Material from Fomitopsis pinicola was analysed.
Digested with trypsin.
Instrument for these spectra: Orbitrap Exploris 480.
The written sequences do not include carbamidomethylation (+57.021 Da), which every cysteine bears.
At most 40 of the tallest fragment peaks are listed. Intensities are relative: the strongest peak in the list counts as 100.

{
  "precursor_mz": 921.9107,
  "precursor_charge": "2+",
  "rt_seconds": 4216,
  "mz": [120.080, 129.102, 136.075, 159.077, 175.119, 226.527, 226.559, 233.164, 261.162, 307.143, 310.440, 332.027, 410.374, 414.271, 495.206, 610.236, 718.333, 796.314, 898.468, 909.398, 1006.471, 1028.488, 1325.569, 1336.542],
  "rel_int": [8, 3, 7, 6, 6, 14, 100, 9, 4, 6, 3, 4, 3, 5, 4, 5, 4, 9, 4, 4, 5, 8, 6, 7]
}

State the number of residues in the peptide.
15 residues long.

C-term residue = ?
K, lysine.

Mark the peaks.
120.080 (imm. F) | 129.102 (y1-H2O) | 233.164 (a2) | 261.162 (b2) | 307.143 (y2) | 495.206 (y4) | 610.236 (y5) | 796.314 (y6) | 909.398 (y7) | 1325.569 (y11)

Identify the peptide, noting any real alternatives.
{"IFEQSTNNIWDGMCK": 0.99}